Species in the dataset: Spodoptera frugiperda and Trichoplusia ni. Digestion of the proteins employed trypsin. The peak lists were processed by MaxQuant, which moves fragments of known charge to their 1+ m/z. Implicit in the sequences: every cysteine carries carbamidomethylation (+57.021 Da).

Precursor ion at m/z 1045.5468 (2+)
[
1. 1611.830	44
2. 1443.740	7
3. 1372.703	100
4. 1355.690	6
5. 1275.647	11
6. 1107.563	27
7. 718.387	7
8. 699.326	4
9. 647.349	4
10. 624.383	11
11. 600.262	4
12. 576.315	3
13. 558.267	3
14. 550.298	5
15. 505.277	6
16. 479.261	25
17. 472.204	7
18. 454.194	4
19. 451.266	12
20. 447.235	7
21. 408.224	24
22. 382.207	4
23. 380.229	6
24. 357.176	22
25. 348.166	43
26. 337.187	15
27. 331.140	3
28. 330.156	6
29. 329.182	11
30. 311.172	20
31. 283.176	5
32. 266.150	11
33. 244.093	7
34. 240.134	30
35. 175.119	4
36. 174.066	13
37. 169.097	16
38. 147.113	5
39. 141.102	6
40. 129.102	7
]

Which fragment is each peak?
141.10: a2
169.10: b2
175.12: y1
240.13: b3
266.15: int. PAP
311.17: int. APAA
337.19: b4
380.23: a5
408.22: b5
451.27: a6
479.26: b6
505.28: int. PAPAAP
576.32: b7
624.38: y6
647.35: b8
718.39: b9
1107.56: y10
1275.65: y12
1372.70: y13
1443.74: y14
1611.83: y16

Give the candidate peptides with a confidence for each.
- APAPAAPAAPPAPPCEPAPLAR (near certain, 99%)

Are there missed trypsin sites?
Zero missed sites.

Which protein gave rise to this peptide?
Histone deacetylase (LOC118269201, A0A9R0F0S6, Spodoptera frugiperda), residues 437 to 458; number of other genes with the same peptide: 1.

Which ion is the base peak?
Peak at m/z 1372.703, assigned y13: the last 13 residues (PPAPPCEPAPLAR), charge 1+.

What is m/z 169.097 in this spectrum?
m/z 169.097 represents b2, namely the first 2 residues (AP), charge 1+.